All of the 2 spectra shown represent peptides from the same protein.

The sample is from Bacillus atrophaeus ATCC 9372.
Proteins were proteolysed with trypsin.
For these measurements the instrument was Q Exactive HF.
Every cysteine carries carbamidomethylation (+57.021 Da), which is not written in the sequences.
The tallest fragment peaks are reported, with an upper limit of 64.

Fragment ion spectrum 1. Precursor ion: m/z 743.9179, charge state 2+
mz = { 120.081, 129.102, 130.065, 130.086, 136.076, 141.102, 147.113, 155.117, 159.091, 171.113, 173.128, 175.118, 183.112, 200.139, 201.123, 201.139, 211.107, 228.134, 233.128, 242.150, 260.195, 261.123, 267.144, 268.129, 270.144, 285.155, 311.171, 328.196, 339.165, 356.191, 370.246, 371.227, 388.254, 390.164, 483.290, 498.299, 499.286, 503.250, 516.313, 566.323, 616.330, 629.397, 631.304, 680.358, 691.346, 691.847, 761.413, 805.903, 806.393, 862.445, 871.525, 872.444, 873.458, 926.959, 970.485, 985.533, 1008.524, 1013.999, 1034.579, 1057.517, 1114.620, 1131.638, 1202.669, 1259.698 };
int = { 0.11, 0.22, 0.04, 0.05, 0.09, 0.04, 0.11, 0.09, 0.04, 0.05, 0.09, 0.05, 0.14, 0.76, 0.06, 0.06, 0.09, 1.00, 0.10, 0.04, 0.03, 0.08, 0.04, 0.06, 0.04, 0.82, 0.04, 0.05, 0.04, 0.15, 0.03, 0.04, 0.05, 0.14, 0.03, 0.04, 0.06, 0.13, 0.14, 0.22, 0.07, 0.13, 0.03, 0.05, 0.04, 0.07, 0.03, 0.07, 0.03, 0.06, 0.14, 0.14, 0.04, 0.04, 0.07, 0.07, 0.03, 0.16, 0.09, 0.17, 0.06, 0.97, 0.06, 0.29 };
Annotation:
y1 +K	147.113
y2 +I	260.195
y3 +Q	388.254
y4 +Q	516.313
y5 +L	629.397
y7 +EL	871.525
y8 +Y	1034.579
y9 +P	1131.638
y9(2+)	566.323
y10 +A	1202.669
y11 +G	1259.698
b2 +NL	228.134
b3 +G	285.155
b4 +A	356.191
y1-H2O	129.102
y1-NH3	130.086
y3-H2O	370.246
y3-NH3	371.227
y4-H2O	498.299
y4-NH3	499.286
y9-NH3	1114.620
b2-NH3	211.107
b3-H2O	267.144
b3-NH3	268.129
b4-NH3	339.165
a2	200.139
a4	328.196
internal LG	171.113
internal PY-CO	233.128
internal LQ	242.150
internal PY	261.123
internal PYE	390.164
internal LLQQ	483.290
internal PYEL	503.250
internal PYELL	616.330
immonium Y	136.076
Plausible peptides:
#1 NLGAPYELLQQIK - 0.99

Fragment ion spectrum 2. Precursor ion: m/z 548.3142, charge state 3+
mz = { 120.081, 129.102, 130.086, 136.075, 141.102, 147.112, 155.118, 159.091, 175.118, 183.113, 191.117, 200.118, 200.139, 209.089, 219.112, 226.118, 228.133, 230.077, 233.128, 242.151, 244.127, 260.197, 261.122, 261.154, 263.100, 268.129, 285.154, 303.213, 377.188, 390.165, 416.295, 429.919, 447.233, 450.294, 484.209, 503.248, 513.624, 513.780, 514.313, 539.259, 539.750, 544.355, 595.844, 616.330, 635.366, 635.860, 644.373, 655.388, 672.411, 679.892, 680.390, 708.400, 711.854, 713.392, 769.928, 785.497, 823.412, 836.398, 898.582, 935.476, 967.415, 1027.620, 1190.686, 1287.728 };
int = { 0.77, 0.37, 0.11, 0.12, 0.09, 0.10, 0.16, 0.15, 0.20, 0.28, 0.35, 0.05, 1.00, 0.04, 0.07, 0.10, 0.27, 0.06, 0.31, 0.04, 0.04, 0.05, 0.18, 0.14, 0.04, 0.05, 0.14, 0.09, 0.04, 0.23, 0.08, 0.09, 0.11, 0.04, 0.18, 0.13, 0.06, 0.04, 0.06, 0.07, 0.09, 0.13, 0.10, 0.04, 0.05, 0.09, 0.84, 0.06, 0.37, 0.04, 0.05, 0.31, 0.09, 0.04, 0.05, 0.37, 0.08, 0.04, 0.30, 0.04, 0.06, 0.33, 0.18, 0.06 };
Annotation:
y1 +R	175.118
y2 +K	303.213
y3 +I	416.295
y4 +Q	544.355
y5 +Q	672.411
y6 +L	785.497
y7 +L	898.582
y8 +E	1027.620
y8(2+)	514.313
y9 +Y	1190.686
y9(2+)	595.844
y10 +P	1287.728
y10(2+)	644.373
y11(2+) +A	679.892
y12(2+) +G	708.400
b2 +NL	228.133
b3 +G	285.154
y5-NH3	655.388
y10-H2O(2+)	635.366
y10-NH3(2+)	635.860
b3-NH3	268.129
a2	200.139
internal GAP	226.118
internal PY-CO	233.128
internal LQ	242.151
internal PY	261.122
internal PYE	390.165
internal PYEL	503.248
internal PYELL	616.330
immonium Y	136.075
y11(2+) 13C	680.390
Plausible peptides:
#1 NLGAPYELLQQIKR - 0.99

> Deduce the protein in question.
Pyridoxal 5'-phosphate synthase subunit PdxS (pdxS, A0ABN3ZF65).

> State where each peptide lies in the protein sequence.
NLGAPYELLQQIK (188-200), NLGAPYELLQQIKR (188-201).

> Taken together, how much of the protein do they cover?
Coverage by residue: 14 of 294 (5%).